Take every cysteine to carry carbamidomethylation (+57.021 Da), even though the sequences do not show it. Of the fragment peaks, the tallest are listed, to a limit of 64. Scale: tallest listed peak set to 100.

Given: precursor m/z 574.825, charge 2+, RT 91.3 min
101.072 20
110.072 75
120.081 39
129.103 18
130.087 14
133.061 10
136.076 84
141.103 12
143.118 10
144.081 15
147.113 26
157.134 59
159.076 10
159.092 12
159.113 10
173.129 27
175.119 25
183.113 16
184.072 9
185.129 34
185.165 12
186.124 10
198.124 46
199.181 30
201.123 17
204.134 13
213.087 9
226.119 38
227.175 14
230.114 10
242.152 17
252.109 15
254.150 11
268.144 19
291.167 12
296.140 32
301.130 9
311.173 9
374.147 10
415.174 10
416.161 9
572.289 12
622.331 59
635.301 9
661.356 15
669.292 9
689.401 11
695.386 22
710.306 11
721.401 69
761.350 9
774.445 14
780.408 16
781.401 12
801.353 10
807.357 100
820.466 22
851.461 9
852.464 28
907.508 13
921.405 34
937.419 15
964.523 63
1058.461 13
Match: ALGSVVGYQVR
Conf.: 0.99
Competing matches: n/a
Mods: none; Intensity explained: 33%; Bonds covered: 6 of 10; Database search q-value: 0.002; From protein: RNA helicase (DHX40, A0A8V1AJ43); Species: Gallus gallus; Measured neutral mass: 1147.635 Da; Cleavage: one end was not made by the enzyme; Order taken from the database: A1-L2, G7-V10
Assigned peaks:
175.119 → y1+
622.331 → y5+
721.401 → y6+
820.466 → y7+
907.508 → y8+
964.523 → y9+
185.129 → b2+
242.152 → b3+
311.173 → b4-H2O+
157.134 → a2+
101.072 → immonium Q
136.076 → immonium Y

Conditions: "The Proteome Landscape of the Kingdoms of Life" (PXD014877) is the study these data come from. Sample details: organism: Gallus gallus; fraction: high-pH fraction 7. Cleaved with trypsin. Which instrument and fragmentation? Q Exactive and HCD.